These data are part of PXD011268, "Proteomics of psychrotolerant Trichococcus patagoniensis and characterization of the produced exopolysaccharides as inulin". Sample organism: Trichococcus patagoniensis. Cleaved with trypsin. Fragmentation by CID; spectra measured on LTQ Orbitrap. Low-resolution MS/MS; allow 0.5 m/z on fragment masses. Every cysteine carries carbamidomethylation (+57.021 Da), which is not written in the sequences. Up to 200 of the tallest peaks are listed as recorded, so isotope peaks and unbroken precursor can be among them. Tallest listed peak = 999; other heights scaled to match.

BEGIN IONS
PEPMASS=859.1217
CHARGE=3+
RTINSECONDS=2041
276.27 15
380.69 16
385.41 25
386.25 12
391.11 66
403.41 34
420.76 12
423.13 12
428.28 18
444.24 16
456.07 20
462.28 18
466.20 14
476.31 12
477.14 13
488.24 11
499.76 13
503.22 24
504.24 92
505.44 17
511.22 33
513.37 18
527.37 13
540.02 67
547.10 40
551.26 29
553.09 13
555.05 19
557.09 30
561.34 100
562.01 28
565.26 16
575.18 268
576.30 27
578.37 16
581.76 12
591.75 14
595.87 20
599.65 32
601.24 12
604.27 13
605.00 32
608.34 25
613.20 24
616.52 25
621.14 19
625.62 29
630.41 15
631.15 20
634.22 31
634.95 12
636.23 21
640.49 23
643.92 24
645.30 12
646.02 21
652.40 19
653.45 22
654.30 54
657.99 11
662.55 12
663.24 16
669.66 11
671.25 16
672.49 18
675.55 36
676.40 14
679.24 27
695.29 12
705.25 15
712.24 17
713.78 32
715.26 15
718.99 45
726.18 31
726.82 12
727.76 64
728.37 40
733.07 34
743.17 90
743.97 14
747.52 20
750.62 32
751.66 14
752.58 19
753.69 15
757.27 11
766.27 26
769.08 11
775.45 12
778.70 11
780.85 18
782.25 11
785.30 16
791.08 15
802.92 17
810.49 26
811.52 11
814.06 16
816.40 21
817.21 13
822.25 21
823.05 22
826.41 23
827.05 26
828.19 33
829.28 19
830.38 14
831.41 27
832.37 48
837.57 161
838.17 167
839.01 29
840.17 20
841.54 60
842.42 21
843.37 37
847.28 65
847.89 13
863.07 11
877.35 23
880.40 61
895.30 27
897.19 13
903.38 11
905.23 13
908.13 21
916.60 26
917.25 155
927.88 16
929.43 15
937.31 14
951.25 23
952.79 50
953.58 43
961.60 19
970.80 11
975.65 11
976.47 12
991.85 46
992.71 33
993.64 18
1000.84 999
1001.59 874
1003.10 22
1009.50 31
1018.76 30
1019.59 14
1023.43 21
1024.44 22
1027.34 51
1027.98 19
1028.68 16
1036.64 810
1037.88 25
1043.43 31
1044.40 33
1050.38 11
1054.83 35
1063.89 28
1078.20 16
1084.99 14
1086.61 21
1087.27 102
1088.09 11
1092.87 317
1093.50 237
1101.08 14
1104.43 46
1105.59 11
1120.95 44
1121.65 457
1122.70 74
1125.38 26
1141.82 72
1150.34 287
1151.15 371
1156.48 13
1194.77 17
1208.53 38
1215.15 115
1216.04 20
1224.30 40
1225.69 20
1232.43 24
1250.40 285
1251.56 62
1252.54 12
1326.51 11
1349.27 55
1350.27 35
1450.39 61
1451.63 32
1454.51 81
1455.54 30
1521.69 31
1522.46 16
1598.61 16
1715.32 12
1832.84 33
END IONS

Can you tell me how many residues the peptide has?
Length: 23 residues.

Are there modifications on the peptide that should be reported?
Yes, list oxidation on M1.

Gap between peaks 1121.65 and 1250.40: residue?
Gap of 128.75 observed, consistent with residue mass 129.04 for glutamate (E).

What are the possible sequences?
M[Oxidation]KDIAPAPLTATVEPEELLHQQK
Conf.: high, 99%

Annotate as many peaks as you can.
b3 = 391.11 | b4 = 504.24 | b4 M+1 = 505.44 | y4 = 540.02 | b5-H2O = 557.09 | y9^2+ = 561.34 | b5 = 575.18 | b5 M+1 = 576.30 | b14^2+ = 727.76 | b7 = 743.17 | y6 = 766.27 | b8-H2O = 822.25 | y7-H2O = 877.35 | y7 = 895.30 | y16^2+ = 917.25 | y18^2+ = 1000.84 | y8 = 1024.44 | y19^2+ = 1036.64 | b20^2+ = 1087.27 | y20^2+ = 1092.87 | y9 = 1121.65 | y9 M+1 = 1122.70 | b11 = 1125.38 | y21^2+ = 1150.34 | b21^2+ = 1151.15 | b22^2+ = 1215.15 | y10 = 1250.40 | y10 M+1 = 1251.56 | b14 = 1454.51 | b14 M+1 = 1455.54 | y13 = 1521.69 | y16 = 1832.84

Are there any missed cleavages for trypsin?
missed=1; after K2.

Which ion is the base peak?
The ion observed at m/z 1000.84 is y18^2+. It represents the last 18 residues (PAPLTATVEPEELLHQQK), charge 2+.

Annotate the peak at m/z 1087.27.
Peak m/z 1087.27 -> b20^2+: the first 20 residues (MKDIAPAPLTATVEPEELLH), charge 2+.

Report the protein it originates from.
Glutamate synthase (NADH) large subunit (C8U37_10539, A0A2T5IMV9), residues 451 to 473.